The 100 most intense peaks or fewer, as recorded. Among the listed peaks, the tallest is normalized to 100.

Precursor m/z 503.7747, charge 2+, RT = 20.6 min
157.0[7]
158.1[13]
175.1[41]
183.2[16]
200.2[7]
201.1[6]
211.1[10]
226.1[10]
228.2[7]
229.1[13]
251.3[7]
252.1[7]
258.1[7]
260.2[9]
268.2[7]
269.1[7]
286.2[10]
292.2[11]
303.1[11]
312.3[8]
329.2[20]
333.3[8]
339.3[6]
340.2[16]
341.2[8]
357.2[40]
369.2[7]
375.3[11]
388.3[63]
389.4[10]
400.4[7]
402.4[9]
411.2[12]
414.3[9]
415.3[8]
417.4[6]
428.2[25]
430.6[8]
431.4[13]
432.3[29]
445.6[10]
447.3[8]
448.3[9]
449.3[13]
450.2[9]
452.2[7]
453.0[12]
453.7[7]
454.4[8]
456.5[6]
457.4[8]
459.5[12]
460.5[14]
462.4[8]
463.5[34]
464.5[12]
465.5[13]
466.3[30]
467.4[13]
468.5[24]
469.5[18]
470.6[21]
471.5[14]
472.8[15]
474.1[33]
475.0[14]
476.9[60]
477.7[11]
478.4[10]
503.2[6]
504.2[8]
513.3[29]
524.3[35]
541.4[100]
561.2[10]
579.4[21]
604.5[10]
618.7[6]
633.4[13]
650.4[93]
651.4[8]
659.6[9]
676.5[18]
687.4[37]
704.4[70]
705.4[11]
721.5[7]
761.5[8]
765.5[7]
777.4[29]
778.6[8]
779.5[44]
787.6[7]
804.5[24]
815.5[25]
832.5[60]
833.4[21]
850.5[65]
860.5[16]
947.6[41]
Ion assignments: y1-NH3+ (158.1); y1+ (175.1); a2+ (200.2); b2-NH3+ (211.1); b2+ (228.2); y2-NH3+ (286.2); y2+ (303.1); a3+ (329.2); b3-H2O+ (339.3); b3-NH3+ (340.2); b3+ (357.2); b4-NH3+ (411.2); b4+ (428.2); y3-NH3+ (449.3); y3+ (466.3); y3+ iso1 (467.4); b5-NH3+ (524.3); b5+ (541.4); y4+ (579.4); y5-NH3+ (633.4); y5+ (650.4); y5+ iso1 (651.4); b6-NH3+ (687.4); b6+ (704.4); b6+ iso1 (705.4); y6+ (779.5); b7+ (832.5); y7+ (850.5)
Peptide candidates:
1. RAEALYQR [almost certain]
Mods: none
Calculated mass: 1005.5356 Da
Explained intensity: 46%
Cleavages seen: 7 of 7
Order taken from the database: none

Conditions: Protease used: trypsin. Expect fragment mass errors of up to 0.5 m/z.